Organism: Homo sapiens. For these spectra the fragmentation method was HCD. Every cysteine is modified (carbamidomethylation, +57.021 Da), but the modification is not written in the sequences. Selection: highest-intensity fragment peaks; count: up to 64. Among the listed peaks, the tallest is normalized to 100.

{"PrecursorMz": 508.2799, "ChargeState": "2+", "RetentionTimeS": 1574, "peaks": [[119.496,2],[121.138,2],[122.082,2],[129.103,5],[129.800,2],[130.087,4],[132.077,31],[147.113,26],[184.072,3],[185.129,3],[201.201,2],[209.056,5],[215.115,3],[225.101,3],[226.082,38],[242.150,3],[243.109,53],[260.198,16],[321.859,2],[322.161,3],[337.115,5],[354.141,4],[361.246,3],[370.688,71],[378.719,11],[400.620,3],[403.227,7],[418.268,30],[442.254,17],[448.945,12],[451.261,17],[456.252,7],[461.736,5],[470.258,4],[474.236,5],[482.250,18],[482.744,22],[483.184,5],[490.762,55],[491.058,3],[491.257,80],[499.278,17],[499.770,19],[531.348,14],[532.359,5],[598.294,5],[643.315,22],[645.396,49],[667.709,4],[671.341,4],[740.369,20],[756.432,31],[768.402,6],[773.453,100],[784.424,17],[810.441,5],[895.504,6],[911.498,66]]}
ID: NQQNLGTIK
P(correct): 99%
Mods: none | Elemental formula: C42H74N14O15 | Cleavages seen: 8 of 8 | Source protein: Ribonucleoside-diphosphate reductase large subunit (RRM1, P23921) | Location: 416-424 | Precursor neutral mass: 1014.545 Da | Stretches of unproven order: none
Fragment annotation: 129.103 -> y1-H2O+, 130.087 -> y1-NH3+, 147.113 -> y1+, 215.115 -> a2+, 225.101 -> b2-H2O+, 226.082 -> b2-NH3+, 243.109 -> b2+, 260.198 -> y2+, 354.141 -> b3-NH3+, 361.246 -> y3+, 378.719 -> y7-NH3++, 418.268 -> y4+, 442.254 -> y8-H2O++, 451.261 -> y8++, 499.278 -> precursor-H2O++, 499.770 -> precursor-NH3++, 531.348 -> y5+, 598.294 -> b5+, 645.396 -> y6+, 756.432 -> y7-NH3+, 773.453 -> y7+